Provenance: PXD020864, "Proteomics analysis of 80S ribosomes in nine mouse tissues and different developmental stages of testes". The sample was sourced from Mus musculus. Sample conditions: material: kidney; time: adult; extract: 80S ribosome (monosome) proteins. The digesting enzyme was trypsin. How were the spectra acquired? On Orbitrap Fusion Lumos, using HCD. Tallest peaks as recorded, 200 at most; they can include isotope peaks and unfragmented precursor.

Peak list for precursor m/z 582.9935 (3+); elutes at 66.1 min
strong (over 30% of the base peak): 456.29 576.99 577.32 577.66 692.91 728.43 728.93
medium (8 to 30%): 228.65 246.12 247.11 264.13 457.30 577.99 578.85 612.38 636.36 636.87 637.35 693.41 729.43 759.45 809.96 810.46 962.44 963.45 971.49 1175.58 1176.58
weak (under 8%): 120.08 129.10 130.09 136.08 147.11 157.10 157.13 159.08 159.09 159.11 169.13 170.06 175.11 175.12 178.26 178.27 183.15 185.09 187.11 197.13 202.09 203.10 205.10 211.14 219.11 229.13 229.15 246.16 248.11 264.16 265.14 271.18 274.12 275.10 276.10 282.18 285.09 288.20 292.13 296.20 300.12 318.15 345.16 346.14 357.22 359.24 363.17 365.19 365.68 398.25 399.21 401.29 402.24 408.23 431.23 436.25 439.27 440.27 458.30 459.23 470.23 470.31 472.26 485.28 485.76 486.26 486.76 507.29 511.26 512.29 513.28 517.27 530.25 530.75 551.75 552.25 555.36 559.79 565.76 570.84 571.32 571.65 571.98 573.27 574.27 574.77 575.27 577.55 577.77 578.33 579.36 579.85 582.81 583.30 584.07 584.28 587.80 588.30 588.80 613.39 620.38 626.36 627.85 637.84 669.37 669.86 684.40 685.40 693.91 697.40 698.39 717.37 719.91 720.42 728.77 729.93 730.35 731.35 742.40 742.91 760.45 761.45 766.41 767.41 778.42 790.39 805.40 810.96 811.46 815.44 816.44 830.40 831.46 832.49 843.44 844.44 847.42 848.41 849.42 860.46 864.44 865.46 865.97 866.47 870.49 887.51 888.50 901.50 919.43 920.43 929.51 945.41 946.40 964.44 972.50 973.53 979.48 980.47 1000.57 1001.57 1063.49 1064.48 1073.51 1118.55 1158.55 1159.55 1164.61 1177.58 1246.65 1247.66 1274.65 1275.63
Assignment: QYALDRIQFGVPLAR
Certainty: very high
Modifications: none
Elemental formula: C80H127N23O21
Theoretical neutral mass: 1745.9577 Da
Precursor mass error: +0.6 ppm
Intensity explained: 77%
Bond coverage: 13 of 14
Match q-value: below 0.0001
From protein: Glutaryl-CoA dehydrogenase, mitochondrial (Gcdh, Q60759)
Protein positions: 314-328
Taxon: Mus musculus
Fragment matches: 175.12 = y1 +R | 246.16 = y2 +A | 359.24 = y3 +L | 456.29 = y4 +P | 228.65 = y4 2+ | 555.36 = y5 +V | 612.38 = y6 +G | 759.45 = y7 +F | 887.51 = y8 +Q | 578.85 = y10 2+ +RI | 636.36 = y11 2+ +D | 692.91 = y12 2+ +L | 728.43 = y13 2+ +A | 809.96 = y14 2+ +Y | 292.13 = b2 +QY | 363.17 = b3 +A | 860.46 = b7 | 229.13 = y2-NH3 | 439.27 = y4-NH3 | 870.49 = y8-NH3 | 627.85 = y11-NH3 2+ | 719.91 = y13-NH3 2+ | 274.12 = b2-H2O | 275.10 = b2-NH3 | 345.16 = b3-H2O | 346.14 = b3-NH3 | 459.23 = b4-NH3 | 573.27 = b5-H2O | 730.35 = b6-NH3 | 365.19 = b6-H2O 2+ | 365.68 = b6-NH3 2+ | 843.44 = b7-NH3 | 971.49 = b8-NH3 | 485.76 = b8-H2O 2+ | 559.79 = b9-NH3 2+ | 1175.58 = b10-NH3 | 587.80 = b10-H2O 2+ | 1274.65 = b11-NH3 | 742.40 = b13-H2O 2+ | 742.91 = b13-NH3 2+ | 778.42 = b14-NH3 2+ | 264.13 = a2 | 576.99 = parent-H2O 3+ | 129.10 = GV-CO internal | 157.10 = GV internal | 169.13 = VP-CO internal | 183.15 = PL-CO internal | 197.13 = VP internal | 205.10 = FG internal | 211.14 = PL internal | 282.18 = PLA internal | 398.25 = RIQ internal | 513.28 = DRIQ internal | 120.08 = imm F | 136.08 = imm Y | 229.15 = y4 2+ isotope | 265.14 = a2 isotope | 276.10 = b2-NH3 isotope | 440.27 = y4-NH3 isotope | 457.30 = y4 isotope | 458.30 = y4 2nd isotope | 574.27 = b5-H2O isotope | 577.32 = parent-H2O 3+ isotope | 577.66 = parent-H2O 3+ 2nd isotope | 577.99 = parent-H2O 3+ 3rd isotope | 579.36 = y10 2+ isotope | 588.30 = b10-H2O 2+ isotope | 588.80 = b10-H2O 2+ 2nd isotope | 613.39 = y6 isotope | 636.87 = y11 2+ isotope | 693.41 = y12 2+ isotope | 693.91 = y12 2+ 2nd isotope | 720.42 = y13-NH3 2+ isotope | 728.93 = y13 2+ isotope | 729.43 = y13 2+ 2nd isotope | 729.93 = y13 2+ 3rd isotope | 731.35 = b6-NH3 isotope | 810.46 = y14 2+ isotope | 810.96 = y14 2+ 2nd isotope | 811.46 = y14 2+ 3rd isotope | 844.44 = b7-NH3 isotope | 972.50 = b8-NH3 isotope | 1176.58 = b10-NH3 isotope | 1177.58 = b10-NH3 2nd isotope